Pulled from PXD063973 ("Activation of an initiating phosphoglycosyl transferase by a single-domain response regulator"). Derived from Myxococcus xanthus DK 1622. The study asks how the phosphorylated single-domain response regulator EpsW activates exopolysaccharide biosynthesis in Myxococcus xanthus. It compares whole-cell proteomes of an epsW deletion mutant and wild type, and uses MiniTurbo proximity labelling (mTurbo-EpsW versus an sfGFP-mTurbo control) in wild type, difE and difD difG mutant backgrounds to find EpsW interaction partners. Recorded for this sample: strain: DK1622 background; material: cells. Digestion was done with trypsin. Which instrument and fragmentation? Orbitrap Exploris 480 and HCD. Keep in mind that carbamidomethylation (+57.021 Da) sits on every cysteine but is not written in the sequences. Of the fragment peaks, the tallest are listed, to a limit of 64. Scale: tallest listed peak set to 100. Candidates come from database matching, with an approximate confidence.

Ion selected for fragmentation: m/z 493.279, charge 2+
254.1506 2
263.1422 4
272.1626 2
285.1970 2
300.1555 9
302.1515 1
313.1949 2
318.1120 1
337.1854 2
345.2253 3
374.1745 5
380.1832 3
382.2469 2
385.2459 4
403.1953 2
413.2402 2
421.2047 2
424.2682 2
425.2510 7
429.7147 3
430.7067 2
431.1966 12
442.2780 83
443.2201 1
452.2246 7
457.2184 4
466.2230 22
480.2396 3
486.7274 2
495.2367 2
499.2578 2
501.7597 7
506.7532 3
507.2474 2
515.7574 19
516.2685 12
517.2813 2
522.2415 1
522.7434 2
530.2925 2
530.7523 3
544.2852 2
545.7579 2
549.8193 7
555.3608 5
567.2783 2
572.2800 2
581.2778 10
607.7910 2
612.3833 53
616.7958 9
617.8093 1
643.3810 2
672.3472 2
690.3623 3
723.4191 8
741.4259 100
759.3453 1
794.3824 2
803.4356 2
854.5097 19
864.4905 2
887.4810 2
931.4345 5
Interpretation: MLEGIPLGR [almost certain, 99%]
Mods: none
Calculated monoisotopic mass: 984.5426 Da
Explained intensity: 63%
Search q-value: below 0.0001
Neutral mass: 984.543 Da
Order taken from the database: L7-R9
Ion assignments:
- 300.1555: internal-LEG
- 345.2253: y3
- 374.1745: b3
- 413.2402: internal-LEGI
- 424.2682: y4-H2O
- 425.2510: y4-NH3
- 431.1966: b4
- 442.2780: y4
- 544.2852: b5
- 555.3608: y5
- 612.3833: y6
- 723.4191: y7-H2O
- 741.4259: y7
- 854.5097: y8